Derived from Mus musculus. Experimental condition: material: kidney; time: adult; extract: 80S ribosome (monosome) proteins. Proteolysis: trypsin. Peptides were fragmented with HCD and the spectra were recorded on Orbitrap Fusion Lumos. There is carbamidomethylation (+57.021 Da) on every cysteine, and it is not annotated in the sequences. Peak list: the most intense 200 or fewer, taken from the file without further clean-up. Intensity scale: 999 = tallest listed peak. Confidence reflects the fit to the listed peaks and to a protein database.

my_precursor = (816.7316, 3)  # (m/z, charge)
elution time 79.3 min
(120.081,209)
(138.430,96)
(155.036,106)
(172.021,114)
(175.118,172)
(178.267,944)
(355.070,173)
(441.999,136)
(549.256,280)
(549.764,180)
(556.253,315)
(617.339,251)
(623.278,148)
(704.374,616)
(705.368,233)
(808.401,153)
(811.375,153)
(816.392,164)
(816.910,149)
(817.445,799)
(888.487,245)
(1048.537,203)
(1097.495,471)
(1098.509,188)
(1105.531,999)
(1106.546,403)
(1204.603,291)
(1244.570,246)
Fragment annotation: 175.118 y1 +R | 617.339 y5 | 704.374 y6 +S | 888.487 y8 +AL | 1048.537 y9 +C | 1105.531 y10 +G | 1204.603 y11 +V | 556.253 b4 | 811.375 b7 +PSA | 1097.495 b10 +TQG | 549.256 b10 2+ | 1244.570 b11 +F | 120.081 immonium F
Possible sequences: {"(+43.01)-FLHDPSATQGFVGCALSSNIQR": "unlikely, 35%", "something unlisted": "likely, 65%"}